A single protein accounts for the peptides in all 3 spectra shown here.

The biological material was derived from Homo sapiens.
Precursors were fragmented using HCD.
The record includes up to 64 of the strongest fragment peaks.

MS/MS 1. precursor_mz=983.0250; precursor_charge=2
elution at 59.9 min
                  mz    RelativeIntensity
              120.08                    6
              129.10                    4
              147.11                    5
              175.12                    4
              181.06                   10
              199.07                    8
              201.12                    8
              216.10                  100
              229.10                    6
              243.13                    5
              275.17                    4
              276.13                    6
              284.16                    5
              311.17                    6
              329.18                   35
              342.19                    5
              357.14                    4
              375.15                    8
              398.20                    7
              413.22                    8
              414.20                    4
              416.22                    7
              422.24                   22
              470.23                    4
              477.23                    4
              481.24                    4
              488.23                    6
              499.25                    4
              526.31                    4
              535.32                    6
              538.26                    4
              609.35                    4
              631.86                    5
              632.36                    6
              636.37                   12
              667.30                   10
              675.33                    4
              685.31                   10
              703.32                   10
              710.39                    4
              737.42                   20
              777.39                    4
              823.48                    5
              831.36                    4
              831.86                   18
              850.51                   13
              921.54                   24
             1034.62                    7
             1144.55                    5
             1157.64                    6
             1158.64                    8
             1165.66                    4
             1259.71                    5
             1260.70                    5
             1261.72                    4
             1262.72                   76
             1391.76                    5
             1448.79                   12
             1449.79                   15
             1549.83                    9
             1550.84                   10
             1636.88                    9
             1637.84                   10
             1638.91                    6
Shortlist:
* SQLSTGEPMIALTTIFQK	secure
What each peak is:
- 120.08: imm. F
- 129.10: y_1-H2O
- 147.11: y_1
- 199.07: b_2-NH3
- 201.12: int LS
- 216.10: b_2
- 229.10: int PM
- 275.17: y_2
- 276.13: int FQ
- 311.17: b_3-H2O
- 329.18: b_3
- 342.19: int PMI
- 375.15: int STGE
- 398.20: b_4-H2O
- 413.22: int PMIA
- 416.22: b_4
- 422.24: y_3
- 499.25: b_5-H2O
- 526.31: int PMIAL
- 535.32: y_4
- 631.86: y_11++
- 632.36: y_11++ isotope
- 636.37: y_5
- 675.33: a_7
- 685.31: b_7-H2O
- 703.32: b_7
- 737.42: y_6
- 850.51: y_7
- 921.54: y_8
- 1034.62: y_9
- 1165.66: y_10
- 1262.72: y_11
- 1391.76: y_12
- 1448.79: y_13
- 1449.79: y_13 isotope
- 1549.83: y_14
- 1550.84: y_14 isotope
- 1636.88: y_15

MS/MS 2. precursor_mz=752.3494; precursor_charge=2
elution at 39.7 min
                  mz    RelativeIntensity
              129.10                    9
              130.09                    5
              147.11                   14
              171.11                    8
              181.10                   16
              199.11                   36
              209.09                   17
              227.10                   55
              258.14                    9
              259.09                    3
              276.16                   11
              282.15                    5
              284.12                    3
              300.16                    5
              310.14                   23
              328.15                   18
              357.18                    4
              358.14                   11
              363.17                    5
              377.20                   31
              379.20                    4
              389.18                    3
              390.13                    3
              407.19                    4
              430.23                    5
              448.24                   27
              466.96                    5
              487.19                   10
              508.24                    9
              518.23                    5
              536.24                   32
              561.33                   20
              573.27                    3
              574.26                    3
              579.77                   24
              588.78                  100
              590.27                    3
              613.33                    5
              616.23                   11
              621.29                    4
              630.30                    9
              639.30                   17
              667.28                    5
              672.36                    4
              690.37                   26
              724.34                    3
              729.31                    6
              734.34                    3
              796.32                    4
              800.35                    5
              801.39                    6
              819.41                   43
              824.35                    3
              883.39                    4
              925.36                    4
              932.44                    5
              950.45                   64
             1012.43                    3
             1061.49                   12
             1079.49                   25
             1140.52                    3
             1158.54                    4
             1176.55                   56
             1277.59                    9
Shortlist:
* EPTPEMEELATEK	secure
What each peak is:
- 129.10: y_1-H2O
- 130.09: y_1-NH3
- 147.11: y_1
- 199.11: a_2
- 209.09: b_2-H2O
- 227.10: b_2
- 258.14: y_2-H2O
- 259.09: int EE
- 276.16: y_2
- 300.16: a_3
- 310.14: b_3-H2O
- 328.15: b_3
- 358.14: int PEM
- 377.20: y_3
- 390.13: int EME
- 407.19: b_4-H2O
- 430.23: y_4-H2O
- 448.24: y_4
- 487.19: int PEME
- 536.24: b_5-H2O
- 561.33: y_5
- 579.77: y_10-H2O++
- 588.78: y_10++
- 616.23: int PEMEE
- 630.30: y_11-H2O++
- 639.30: y_11++
- 667.28: b_6-H2O
- 672.36: y_6-H2O
- 690.37: y_6
- 729.31: int PEMEEL
- 796.32: b_7-H2O
- 801.39: y_7-H2O
- 819.41: y_7
- 925.36: b_8-H2O
- 932.44: y_8-H2O
- 950.45: y_8
- 1061.49: y_9-H2O
- 1079.49: y_9
- 1158.54: y_10-H2O
- 1176.55: y_10
- 1277.59: y_11

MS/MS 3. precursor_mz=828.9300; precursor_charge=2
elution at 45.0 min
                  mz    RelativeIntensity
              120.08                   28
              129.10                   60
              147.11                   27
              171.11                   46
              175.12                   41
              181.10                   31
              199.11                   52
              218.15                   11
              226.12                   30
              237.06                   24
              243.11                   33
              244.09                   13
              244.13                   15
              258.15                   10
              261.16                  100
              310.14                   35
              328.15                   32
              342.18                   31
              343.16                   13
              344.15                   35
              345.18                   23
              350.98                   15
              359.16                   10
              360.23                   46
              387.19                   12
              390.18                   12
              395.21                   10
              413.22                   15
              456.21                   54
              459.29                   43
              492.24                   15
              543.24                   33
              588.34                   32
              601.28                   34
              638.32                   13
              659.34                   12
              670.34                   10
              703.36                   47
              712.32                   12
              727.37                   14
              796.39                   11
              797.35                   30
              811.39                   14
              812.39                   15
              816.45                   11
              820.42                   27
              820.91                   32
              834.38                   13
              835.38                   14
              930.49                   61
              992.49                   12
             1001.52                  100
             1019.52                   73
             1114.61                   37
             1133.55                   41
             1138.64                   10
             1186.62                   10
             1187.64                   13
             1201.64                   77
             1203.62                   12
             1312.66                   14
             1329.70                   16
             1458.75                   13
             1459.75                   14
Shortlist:
* PTEQSLANIDEVVNK	secure
What each peak is:
- 129.10: y_1-H2O
- 147.11: y_1
- 171.11: a_2
- 181.10: b_2-H2O
- 199.11: b_2
- 244.13: y_2-NH3
- 261.16: y_2
- 310.14: b_3-H2O
- 328.15: b_3
- 343.16: int NID
- 344.15: int DEV
- 359.16: int TEQ
- 360.23: y_3
- 456.21: b_4
- 459.29: y_4
- 543.24: b_5
- 588.34: y_5
- 638.32: b_6-H2O
- 703.36: y_6
- 727.37: b_7
- 816.45: y_7
- 820.42: precursor-NH3++
- 820.91: precursor-NH3++ isotope
- 930.49: y_8
- 1001.52: y_9
- 1114.61: y_10
- 1201.64: y_11
- 1312.66: y_12-NH3
- 1329.70: y_12
- 1458.75: y_13
- 1459.75: y_13 isotope

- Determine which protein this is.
  Vacuolar protein sorting-associated protein 53 homolog (VPS53, Q5VIR6).

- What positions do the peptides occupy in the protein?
  PTEQSLANIDEVVNK (53-67), EPTPEMEELATEK (389-401), SQLSTGEPMIALTTIFQK (486-503).

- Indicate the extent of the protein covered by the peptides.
  The covered part amounts to 46 of 832 residues (6%).